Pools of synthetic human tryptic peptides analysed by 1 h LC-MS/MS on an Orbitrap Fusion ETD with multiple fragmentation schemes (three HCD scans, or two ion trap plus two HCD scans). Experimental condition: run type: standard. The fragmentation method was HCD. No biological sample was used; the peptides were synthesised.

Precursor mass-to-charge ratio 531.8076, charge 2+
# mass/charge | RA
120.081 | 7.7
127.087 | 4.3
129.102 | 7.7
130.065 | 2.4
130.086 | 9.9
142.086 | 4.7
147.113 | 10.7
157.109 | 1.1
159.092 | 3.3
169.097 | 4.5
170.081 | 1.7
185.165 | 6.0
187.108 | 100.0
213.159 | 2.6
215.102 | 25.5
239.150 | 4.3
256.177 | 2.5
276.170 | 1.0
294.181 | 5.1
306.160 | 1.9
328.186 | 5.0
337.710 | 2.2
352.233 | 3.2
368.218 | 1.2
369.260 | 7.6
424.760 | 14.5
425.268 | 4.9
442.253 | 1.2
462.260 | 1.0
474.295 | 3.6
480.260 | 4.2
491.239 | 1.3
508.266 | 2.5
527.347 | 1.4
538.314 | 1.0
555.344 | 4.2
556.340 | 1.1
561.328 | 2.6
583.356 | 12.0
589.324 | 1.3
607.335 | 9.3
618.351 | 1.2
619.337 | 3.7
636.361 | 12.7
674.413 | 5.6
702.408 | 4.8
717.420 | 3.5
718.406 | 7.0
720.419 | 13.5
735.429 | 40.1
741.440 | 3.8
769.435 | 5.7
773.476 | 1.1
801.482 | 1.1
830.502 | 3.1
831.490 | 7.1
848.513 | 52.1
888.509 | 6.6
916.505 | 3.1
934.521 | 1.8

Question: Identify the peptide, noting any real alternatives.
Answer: DVIVRWFK (confidence 0.99)

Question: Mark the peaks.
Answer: 120.081 -> immonium F, 129.102 -> y1-H2O, 130.086 -> y1-NH3, 147.113 -> y1, 159.092 -> immonium W, 185.165 -> internal VI-CO, 187.108 -> a2, 213.159 -> internal VI, 215.102 -> b2, 256.177 -> internal VR, 276.170 -> y2-H2O, 294.181 -> y2, 328.186 -> b3, 368.218 -> y5(2+), 369.260 -> internal IVR, 424.760 -> y6(2+), 442.253 -> internal VRW, 474.295 -> y7(2+), 480.260 -> y3, 555.344 -> internal IVRW, 583.356 -> b5, 589.324 -> internal VRWF, 618.351 -> y4-H2O, 619.337 -> y4-NH3, 636.361 -> y4, 718.406 -> y5-NH3, 735.429 -> y5, 741.440 -> a6, 769.435 -> b6, 831.490 -> y6-NH3, 848.513 -> y6, 888.509 -> a7, 916.505 -> b7

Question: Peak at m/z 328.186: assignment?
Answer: That's b3 at m/z 328.186, in other words the first 3 residues (DVI), charge 1+.